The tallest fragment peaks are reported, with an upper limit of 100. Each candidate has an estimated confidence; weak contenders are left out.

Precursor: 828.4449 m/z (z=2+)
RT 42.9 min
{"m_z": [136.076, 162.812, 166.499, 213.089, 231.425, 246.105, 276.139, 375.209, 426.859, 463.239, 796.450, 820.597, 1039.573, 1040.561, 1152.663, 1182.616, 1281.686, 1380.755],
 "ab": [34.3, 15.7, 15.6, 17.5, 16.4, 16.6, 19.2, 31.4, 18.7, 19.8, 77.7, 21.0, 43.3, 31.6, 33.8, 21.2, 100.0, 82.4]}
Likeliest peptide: M[Oxidation]KVELNVLDFLYR (90%)
PTMs: oxidation on M1
Precursor error: -0.0 ppm
Share of listed intensity explained: 74%
Bonds covered: 4 of 12
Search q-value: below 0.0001
From protein: Long-chain-fatty-acid--CoA ligase (FEAC_01680, A0A0D8FYC7)
Position in protein: 1-13
Residues whose order the peaks leave open: M1-K2, N6-R13
Fragment ions:
- immonium Y, 136.076
- b2, 276.139
- b3, 375.209
- p-CH4SO^2+, 796.450
- y8, 1039.573
- b9-H2O, 1040.561
- y9, 1152.663
- y10, 1281.686
- y11, 1380.755

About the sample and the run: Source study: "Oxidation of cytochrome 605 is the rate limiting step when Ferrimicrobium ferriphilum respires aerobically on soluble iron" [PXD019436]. The sample was sourced from Ferrimicrobium acidiphilum DSM 19497. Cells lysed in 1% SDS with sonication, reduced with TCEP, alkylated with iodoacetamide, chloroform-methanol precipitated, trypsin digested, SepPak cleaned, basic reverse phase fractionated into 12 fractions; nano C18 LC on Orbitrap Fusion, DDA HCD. Sample conditions: strain: DSM 19497; material: cells. Enzyme used for proteolysis: trypsin. Spectra were recorded on Orbitrap Fusion using HCD fragmentation.